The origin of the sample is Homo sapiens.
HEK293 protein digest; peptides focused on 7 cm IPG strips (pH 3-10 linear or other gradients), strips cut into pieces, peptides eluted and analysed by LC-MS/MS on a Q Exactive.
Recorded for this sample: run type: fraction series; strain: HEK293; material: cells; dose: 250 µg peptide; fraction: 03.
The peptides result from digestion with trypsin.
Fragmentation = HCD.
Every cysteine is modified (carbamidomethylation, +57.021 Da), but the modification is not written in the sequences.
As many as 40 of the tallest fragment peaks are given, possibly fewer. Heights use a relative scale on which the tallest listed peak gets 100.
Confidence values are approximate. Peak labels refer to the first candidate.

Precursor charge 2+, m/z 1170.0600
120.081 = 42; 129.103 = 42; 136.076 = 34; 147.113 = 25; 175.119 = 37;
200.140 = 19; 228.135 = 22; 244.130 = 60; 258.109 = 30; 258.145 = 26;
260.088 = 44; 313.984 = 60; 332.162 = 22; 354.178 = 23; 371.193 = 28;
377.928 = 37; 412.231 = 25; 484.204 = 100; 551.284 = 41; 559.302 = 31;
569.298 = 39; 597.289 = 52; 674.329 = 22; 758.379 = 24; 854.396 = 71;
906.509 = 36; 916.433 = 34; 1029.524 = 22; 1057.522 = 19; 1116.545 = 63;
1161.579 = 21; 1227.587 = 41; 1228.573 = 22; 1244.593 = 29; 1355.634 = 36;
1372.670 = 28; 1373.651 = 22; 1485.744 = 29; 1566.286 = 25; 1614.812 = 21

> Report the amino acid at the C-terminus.
Lysine, symbol K.

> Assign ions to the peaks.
{"147.113": "y1 +K", "412.231": "y3 +HQ", "559.302": "y4 +F", "674.329": "y5 +D", "916.433": "y7 +NQ", "1029.524": "y8 +L", "1116.545": "y9 +S", "1244.593": "y10 +Q", "1372.670": "y11 +Q", "1485.744": "y12 +L", "1614.812": "y13 +E", "484.204": "b5", "597.289": "b6 +I", "854.396": "b8 +QE", "129.103": "y1-H2O", "258.145": "y2-NH3", "1227.587": "y10-NH3", "1355.634": "y11-NH3", "569.298": "a6", "200.140": "int(LN-CO)", "228.135": "int(LN)", "258.109": "int(QE)", "260.088": "int(SDG)", "371.193": "int(IQE)", "120.081": "imm. F"}

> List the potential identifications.
- [-17.0265]-QLSDGIQELQQSLNQDFHQK	0.90